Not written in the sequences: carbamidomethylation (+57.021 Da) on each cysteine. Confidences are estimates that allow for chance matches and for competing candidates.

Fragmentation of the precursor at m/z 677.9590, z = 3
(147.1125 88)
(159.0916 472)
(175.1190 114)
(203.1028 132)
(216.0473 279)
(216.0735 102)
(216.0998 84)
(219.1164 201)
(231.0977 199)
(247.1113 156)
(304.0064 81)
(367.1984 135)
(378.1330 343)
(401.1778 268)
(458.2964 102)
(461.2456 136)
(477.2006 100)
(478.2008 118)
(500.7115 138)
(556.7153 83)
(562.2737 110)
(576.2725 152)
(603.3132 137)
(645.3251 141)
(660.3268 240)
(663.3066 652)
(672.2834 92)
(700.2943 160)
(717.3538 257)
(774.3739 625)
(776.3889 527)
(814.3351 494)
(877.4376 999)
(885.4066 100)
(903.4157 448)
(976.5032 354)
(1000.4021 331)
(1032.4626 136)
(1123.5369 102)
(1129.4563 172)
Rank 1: REDPSDNWEEGGGGGGGVEK
Match probability: 99%
Runners-up: n/a
PTMs: none
Elemental formula: C82H122N26O35
Calculated mass: 2030.8566 Da
Backbone bonds with an ion: 10 of 19
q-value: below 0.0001
Source protein: CDV3 homolog (CDV3, E1BEM3)
Residues: 117-136
Organism: Bos taurus
Observed mass: 2030.855 Da
Stretches of unproven order: R1-D3, P4-D6, G14-E19
Assignments: y1 at 147.1125, y7 at 603.3132, y8 at 660.3268, y9 at 717.3538, y10 at 774.3739, y11 at 903.4157, y12 at 1032.4626, b3 at 401.1778, b6 at 700.2943, b7 at 814.3351, b8 at 1000.4021, b8(2+) at 500.7115, b9 at 1129.4563, y11-H2O at 885.4066, b9-NH3(2+) at 556.7153, precursor-NH3(3+) at 672.2834, imm(W) at 159.0916
Probable co-eluting peptide: TEM[+15.9949]VTISDASQR (2+), giving y1 at 175.1190, b2 at 231.0977, b3 at 378.1330, y4 at 461.2456, b4 at 477.2006, y5 at 576.2725, y6 at 663.3066, y7 at 776.3889, y8 at 877.4376, y9 at 976.5032, y10 at 1123.5369

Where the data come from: Sample species: Bos taurus. Conditions of this sample: material: hypothalamic arcuate nucleus. The enzyme used for digestion was trypsin. Mass spectrometer: Q Exactive HF. Fragmentation method: HCD.